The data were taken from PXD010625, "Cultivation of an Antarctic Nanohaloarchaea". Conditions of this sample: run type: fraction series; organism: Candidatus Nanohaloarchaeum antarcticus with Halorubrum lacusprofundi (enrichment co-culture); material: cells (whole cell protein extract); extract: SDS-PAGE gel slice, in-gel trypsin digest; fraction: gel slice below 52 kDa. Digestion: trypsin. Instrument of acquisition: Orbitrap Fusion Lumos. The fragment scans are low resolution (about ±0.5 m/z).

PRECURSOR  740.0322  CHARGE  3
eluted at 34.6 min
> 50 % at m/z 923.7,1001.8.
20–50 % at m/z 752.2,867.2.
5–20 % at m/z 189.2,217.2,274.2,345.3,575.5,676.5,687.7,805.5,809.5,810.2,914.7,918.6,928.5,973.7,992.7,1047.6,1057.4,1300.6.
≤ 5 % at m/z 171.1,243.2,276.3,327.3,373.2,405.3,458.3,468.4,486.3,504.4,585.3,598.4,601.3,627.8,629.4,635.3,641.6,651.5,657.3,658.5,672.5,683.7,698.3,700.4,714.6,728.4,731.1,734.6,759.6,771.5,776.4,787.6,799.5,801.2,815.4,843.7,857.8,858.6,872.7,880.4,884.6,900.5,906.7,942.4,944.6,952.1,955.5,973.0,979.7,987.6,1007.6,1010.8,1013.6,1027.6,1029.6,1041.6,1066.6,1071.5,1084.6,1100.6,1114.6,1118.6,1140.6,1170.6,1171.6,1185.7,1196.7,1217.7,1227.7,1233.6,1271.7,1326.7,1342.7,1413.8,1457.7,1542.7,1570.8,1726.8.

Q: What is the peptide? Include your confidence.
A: SEGVLDDERVAEIETAVETR (near certain)

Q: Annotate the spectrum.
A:
- y2, 276.3
- y4, 504.4
- y5, 575.5
- y6, 676.5
- y7, 805.5
- y8, 918.6
- y9, 1047.6
- y10, 1118.6
- y11, 1217.7
- y12++, 687.7
- y13++, 752.2
- y14++, 809.5
- y15++, 867.2
- y16++, 923.7
- y17++, 973.0
- y18++, 1001.8
- b2, 217.2
- b3, 274.2
- b4, 373.2
- b6, 601.3
- b12, 1300.6
- b13, 1413.8
- y7-H2O, 787.6
- y8-H2O, 900.5
- y16-H2O++, 914.7
- y18-H2O++, 992.7
- b19-H2O++, 1013.6
- a2, 189.2
- a4, 345.3

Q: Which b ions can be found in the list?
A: b2, b3, b4, b6, b12 and b13.